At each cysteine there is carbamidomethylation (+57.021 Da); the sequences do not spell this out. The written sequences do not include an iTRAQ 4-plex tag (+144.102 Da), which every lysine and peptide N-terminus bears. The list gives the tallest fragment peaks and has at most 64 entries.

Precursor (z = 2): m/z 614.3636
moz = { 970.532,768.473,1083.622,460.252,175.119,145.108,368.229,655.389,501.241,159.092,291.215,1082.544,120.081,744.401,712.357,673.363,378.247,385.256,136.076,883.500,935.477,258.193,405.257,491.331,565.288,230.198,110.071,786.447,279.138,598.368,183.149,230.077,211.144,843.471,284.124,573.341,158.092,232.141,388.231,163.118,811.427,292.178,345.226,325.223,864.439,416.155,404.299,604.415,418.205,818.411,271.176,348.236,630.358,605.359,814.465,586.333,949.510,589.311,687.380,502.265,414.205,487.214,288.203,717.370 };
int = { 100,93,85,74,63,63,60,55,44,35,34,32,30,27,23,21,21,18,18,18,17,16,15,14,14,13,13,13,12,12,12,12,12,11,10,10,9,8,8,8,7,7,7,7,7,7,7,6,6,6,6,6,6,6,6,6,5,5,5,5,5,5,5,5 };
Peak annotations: [(145.108, "tag ion"), (158.092, "y1-NH3"), (175.119, "y1"), (183.149, "int. PL-CO"), (211.144, "int. PL"), (230.198, "a1"), (258.193, "b1"), (271.176, "y5^2"), (288.203, "y2"), (345.226, "b2"), (368.229, "y3-NH3"), (385.256, "y3"), (460.252, "b3"), (573.341, "b4"), (598.368, "y6"), (605.359, "prec-H2O^2"), (630.358, "b5"), (655.389, "y7"), (687.380, "b6"), (744.401, "b7"), (768.473, "y8"), (843.471, "b8"), (883.500, "y9"), (970.532, "y10")]
Call: ISDLGGGVPLR
Conf.: firm, 99%
Not ruled out: none found
Mods: only the fixed ones | Precursor error: +1.8 ppm | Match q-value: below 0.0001 | Source protein: [Pyruvate dehydrogenase (acetyl-transferring)] kinase isozyme 3, mitochondrial (Pdk3, Q922H2) | Location: 285-295 | Organism: Mus musculus | Precursor neutral mass: 1226.713 Da

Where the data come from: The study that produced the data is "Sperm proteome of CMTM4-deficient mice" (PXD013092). The material is from Mus musculus. Sample details: material: sperm; itraq mix: Cmtm4 knockout and wild type. Digestion protease: trypsin. The instrument in this experiment was Q Exactive.